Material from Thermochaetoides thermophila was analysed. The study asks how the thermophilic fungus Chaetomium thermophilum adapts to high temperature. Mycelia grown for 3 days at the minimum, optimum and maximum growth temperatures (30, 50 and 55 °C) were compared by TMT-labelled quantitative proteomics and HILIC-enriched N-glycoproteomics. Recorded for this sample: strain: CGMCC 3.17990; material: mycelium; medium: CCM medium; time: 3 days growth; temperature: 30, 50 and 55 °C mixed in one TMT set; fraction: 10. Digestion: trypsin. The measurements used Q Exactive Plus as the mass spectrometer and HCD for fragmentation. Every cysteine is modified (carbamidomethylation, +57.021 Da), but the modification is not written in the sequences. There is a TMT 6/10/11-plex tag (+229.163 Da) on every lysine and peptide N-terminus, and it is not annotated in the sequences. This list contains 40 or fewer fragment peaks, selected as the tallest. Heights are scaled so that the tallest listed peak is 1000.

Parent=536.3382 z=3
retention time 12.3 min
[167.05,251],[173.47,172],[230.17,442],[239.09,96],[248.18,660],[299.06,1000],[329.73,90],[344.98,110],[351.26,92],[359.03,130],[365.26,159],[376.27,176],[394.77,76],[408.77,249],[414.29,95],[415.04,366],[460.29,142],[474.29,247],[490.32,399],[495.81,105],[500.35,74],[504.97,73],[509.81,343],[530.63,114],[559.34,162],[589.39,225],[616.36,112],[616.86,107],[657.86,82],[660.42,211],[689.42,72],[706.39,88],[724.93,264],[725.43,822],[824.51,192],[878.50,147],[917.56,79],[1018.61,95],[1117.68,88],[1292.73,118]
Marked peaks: {"intact tag": 230.17, "y2": 490.32, "b6^2": 509.81, "b4^2": 408.77, "b5^2": 474.29, "y3": 589.39, "y4": 660.42, "y1": 376.27, "b7^2": 559.34, "b3^2": 365.26, "y6": 878.50, "b8^2": 616.36, "b6": 1018.61, "b2^2": 329.73, "b7": 1117.68}
Match: KAASMAVNK (0.90)
Chemical formula: C62[13C]12H130N15[15N]3O18S | Precursor error: +5.2 ppm | Intensity explained: 37% | Bonds covered: 7 of 8 | From protein: T-complex protein 1 subunit eta (CTHT_0018870, G0S2X8) | Species: Chaetomium thermophilum | Precursor neutral mass: 1605.993 Da | Order not shown by the fragments: K1-A2